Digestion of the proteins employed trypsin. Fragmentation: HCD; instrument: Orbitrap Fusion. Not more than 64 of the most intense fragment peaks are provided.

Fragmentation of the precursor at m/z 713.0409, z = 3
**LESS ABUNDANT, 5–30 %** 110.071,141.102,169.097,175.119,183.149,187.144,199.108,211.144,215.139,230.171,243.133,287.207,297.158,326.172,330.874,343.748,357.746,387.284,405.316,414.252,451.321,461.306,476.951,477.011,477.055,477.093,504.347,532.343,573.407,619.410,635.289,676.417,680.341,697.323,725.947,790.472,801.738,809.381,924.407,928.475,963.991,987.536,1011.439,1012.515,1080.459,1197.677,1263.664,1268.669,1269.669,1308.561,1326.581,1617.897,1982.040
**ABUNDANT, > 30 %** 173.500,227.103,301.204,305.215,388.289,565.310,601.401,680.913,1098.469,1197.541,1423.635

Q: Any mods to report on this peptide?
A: The answer is yes: a TMTpro tag on K4.

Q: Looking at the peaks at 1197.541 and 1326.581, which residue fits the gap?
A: The separation is 129.040, consistent with glutamate (E) at residue mass 129.043.

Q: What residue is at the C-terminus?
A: Arginine (R).

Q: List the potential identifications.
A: LPAK[TMTpro]PEVSSDEDVQYR, 99%

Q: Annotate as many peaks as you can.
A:
175.119	y1
565.310	y4
680.341	y5
809.381	y6
924.407	y7
1011.439	y8
1098.469	y9
1197.541	y10
1326.581	y11
1423.635	y12
928.475	y13²⁺
963.991	y14²⁺
1012.515	y15²⁺
211.144	b2
357.746	b4²⁺
1080.459	y9-H2O
1308.561	y11-H2O
183.149	a2
326.172	internal-PEV
601.401	internal-PAK[TMTpro]
305.215	tag ion

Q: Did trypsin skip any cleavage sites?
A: No site was missed.

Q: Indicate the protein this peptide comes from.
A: Trifunctional enzyme subunit alpha, mitochondrial (Hadha, Q8BMS1), residues 661 to 676.

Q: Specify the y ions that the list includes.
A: y1, y4, y5, y6, y7, y8, y9, y10, y11, y12, y13, y14 and y15.